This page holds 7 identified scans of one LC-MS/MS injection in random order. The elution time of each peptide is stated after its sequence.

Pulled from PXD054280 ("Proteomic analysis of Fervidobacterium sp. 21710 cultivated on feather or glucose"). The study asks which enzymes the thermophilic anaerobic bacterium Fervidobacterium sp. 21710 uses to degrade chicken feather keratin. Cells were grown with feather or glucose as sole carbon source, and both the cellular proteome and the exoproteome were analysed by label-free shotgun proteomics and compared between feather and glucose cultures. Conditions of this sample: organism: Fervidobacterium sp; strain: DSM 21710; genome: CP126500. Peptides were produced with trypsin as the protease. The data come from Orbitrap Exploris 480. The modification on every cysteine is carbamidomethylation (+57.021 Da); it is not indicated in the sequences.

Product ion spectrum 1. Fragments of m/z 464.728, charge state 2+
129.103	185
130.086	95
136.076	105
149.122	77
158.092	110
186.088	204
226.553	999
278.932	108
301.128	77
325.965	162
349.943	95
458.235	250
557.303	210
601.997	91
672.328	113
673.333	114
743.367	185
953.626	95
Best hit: ANADVPRDA - very high, 99%
Peak identities: y4 at 458.235 | y5 at 557.303 | y6 at 672.328 | y7 at 743.367 | b2 at 186.088 | a2 at 158.092
RT: 16.6 min

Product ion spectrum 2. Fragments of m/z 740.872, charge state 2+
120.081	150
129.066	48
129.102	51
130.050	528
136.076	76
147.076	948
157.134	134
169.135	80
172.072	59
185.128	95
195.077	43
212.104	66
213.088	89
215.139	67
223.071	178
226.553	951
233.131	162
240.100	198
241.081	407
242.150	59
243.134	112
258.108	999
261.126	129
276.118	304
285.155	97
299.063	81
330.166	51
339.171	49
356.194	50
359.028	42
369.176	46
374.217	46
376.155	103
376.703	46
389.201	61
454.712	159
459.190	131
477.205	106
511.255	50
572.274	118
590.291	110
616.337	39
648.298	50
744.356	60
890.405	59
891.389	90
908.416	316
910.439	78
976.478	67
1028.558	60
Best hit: M[Oxidation]IDTLFNGLAIEQ - very high, 99%
Peak identities: y1 at 147.076 | y2 at 276.118 | y3 at 389.201 | b2 at 261.126 | b3 at 376.155 | b4 at 477.205 | b5 at 590.291 | b8 at 908.416 | y1-H2O at 129.066 | y1-NH3 at 130.050 | y2-H2O at 258.108 | b4-H2O at 459.190 | b5-H2O at 572.274 | b8-H2O at 890.405 | b8-NH3 at 891.389 | a2 at 233.131 | internal-LA-CO at 157.134 | internal-NG at 172.072 | internal-LA at 185.128 | internal-TL at 215.139 | internal-GLA at 242.150 | internal-IE at 243.134 | internal-NGL at 285.155 | internal-IDT at 330.166 | internal-NGLA at 356.194 | immonium F at 120.081
RT: 98.7 min

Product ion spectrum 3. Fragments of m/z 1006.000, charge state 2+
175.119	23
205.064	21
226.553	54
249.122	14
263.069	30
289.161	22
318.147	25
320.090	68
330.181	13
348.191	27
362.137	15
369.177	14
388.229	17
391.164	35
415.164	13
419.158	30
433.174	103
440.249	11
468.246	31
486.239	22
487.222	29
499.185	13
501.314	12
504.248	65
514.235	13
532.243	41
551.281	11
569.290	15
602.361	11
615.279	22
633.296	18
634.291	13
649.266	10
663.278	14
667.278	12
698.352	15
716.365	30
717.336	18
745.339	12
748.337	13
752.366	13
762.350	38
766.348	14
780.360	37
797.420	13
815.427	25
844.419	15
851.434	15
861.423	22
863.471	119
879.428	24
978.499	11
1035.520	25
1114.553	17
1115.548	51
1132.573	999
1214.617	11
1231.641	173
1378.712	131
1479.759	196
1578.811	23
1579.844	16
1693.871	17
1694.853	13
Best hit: LGM[Oxidation]DVTFVPGDFNTLVNR - very high, 99%
Peak identities: y1 at 175.119 | y2 at 289.161 | y3 at 388.229 | y4 at 501.314 | y5 at 602.361 | y7 at 863.471 | y8 at 978.499 | y9 at 1035.520 | y10 at 1132.573 | y11 at 1231.641 | y12 at 1378.712 | y13 at 1479.759 | y14 at 1578.811 | b3 at 318.147 | b4 at 433.174 | b5 at 532.243 | b6 at 633.296 | b7 at 780.360 | b8 at 879.428 | y10-H2O at 1114.553 | y10-NH3 at 1115.548 | y11-NH3 at 1214.617 | b4-CH4SO at 369.177 | b4-H2O at 415.164 | b5-CH4SO at 468.246 | b5-H2O at 514.235 | b6-CH4SO at 569.290 | b6-H2O at 615.279 | b7-CH4SO at 716.365 | b7-H2O at 762.350 | b8-CH4SO at 815.427 | b8-H2O at 861.423 | a5 at 504.248 | a7 at 752.366 | a8 at 851.434 | internal-GM[Oxidation] at 205.064 | internal-TF at 249.122 | internal-M[Oxidation]D at 263.069 | internal-GM[Oxidation]D at 320.090 | internal-VTF-H2O at 330.181 | internal-VTF at 348.191 | internal-M[Oxidation]DV at 362.137 | internal-GM[Oxidation]DV at 419.158
RT: 88.4 min

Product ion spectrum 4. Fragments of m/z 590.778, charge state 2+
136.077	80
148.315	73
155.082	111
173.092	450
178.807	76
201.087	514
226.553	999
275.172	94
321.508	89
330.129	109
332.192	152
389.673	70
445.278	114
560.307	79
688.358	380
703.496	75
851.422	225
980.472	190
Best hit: AEEYGADLGGAK - very high, 99%
Peak identities: y3 at 275.172 | y4 at 332.192 | y5 at 445.278 | y6 at 560.307 | y8 at 688.358 | y9 at 851.422 | y10 at 980.472 | b2 at 201.087 | b3 at 330.129 | a2 at 173.092 | immonium Y at 136.077
RT: 29.8 min

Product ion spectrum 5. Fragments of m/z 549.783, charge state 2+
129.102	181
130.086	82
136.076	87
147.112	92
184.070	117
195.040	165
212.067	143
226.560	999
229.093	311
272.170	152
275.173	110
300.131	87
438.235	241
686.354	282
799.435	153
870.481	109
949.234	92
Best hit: NNALTFYQK - very high, 99%
Peak identities: y1 at 147.112 | y2 at 275.173 | y3 at 438.235 | y5 at 686.354 | y6 at 799.435 | y7 at 870.481 | b2 at 229.093 | b3 at 300.131 | y1-H2O at 129.102 | y1-NH3 at 130.086 | b2-NH3 at 212.067 | immonium Y at 136.076
RT: 43.0 min

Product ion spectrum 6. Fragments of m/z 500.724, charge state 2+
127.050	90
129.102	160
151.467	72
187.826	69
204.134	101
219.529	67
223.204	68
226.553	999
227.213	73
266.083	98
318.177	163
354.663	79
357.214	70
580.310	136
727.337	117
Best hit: GDTM[Oxidation]YVNGK - very high, 99%
Peak identities: y2 at 204.134 | y3 at 318.177 | y5 at 580.310 | y6 at 727.337 | y1-H2O at 129.102
RT: 15.1 min

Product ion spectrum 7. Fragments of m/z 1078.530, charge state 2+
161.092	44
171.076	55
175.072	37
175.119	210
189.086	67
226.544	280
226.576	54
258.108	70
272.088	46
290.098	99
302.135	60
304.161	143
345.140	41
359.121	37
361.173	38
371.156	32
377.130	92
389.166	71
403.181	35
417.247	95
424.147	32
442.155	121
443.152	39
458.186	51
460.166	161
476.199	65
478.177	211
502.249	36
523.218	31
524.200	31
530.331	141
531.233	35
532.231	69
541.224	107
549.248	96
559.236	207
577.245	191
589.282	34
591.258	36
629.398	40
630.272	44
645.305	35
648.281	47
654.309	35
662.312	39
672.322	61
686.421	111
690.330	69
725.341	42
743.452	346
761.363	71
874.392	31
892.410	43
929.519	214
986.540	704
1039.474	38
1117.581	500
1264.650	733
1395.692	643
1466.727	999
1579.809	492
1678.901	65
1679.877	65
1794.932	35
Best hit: TSSSDVIAMFMGWGGVLIER - very high, 99%
Peak identities: y1 at 175.119 | y2 at 304.161 | y3 at 417.247 | y4 at 530.331 | y5 at 629.398 | y6 at 686.421 | y8 at 929.519 | y9 at 986.540 | y10 at 1117.581 | y11 at 1264.650 | y12 at 1395.692 | y13 at 1466.727 | y14 at 1579.809 | b2 at 189.086 | b5 at 478.177 | b6 at 577.245 | b7 at 690.330 | b8 at 761.363 | b9 at 892.410 | b10 at 1039.474 | b2-H2O at 171.076 | b3-H2O at 258.108 | b4-H2O at 345.140 | b5-H2O at 460.166 | b6-H2O at 559.236 | b7-H2O at 672.322 | b9-H2O at 874.392 | a2 at 161.092 | a6 at 549.248 | internal-SS at 175.072 | internal-SSD-H2O at 272.088 | internal-SSD at 290.098 | internal-SDV at 302.135 | internal-SSSD at 377.130 | internal-SSDV at 389.166
RT: 99.7 min